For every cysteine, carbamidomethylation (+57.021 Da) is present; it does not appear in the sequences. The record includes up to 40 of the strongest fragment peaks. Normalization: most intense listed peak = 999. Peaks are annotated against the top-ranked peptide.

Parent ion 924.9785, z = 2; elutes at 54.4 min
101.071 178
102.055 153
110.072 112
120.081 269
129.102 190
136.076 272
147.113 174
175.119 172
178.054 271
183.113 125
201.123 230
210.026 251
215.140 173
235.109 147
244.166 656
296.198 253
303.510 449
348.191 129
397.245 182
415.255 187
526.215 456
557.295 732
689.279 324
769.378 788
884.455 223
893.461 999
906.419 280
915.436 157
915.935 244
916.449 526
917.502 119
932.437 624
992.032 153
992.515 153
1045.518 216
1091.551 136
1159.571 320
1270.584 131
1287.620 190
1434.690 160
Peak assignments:
* 101.071 = imm(Q)
* 120.081 = imm(F)
* 129.102 = y1-H2O
* 136.076 = imm(Y)
* 147.113 = y1
* 183.113 = b2-H2O
* 201.123 = b2
* 215.140 = int. TI
* 244.166 = y2
* 296.198 = b3-H2O
* 397.245 = b4-H2O
* 415.255 = b4
* 526.215 = int. PDPTD
* 557.295 = y5
* 769.378 = y7
* 916.449 = prec-NH3(2+)
* 917.502 = b8
* 932.437 = y8
* 1045.518 = y9
* 1159.571 = y10
* 1270.584 = y11-NH3
* 1287.620 = y11
* 1434.690 = y12
Plausible peptides:
1) VTITFQNIYPDPTDPK (confidence 99%)
Mods: none; Calculated monoisotopic mass: 1847.9305 Da; Mass error: +6.4 ppm; Share of listed intensity explained: 62%; Bond coverage: 10 of 15; Measured neutral mass: 1847.942 Da

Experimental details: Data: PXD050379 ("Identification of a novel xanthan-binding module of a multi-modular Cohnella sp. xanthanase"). This sample is of Cohnella sp. origin. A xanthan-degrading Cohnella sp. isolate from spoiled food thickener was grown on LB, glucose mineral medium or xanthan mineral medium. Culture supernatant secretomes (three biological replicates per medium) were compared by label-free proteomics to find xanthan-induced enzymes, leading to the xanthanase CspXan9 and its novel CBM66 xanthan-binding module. Recorded for this sample: strain: 56 VKM B-36720; genome: JAZDQE000000000; material: culture supernatant (secretome); extract: in-gel tryptic digest. The digesting enzyme was trypsin. Acquired on Q Exactive HF with HCD.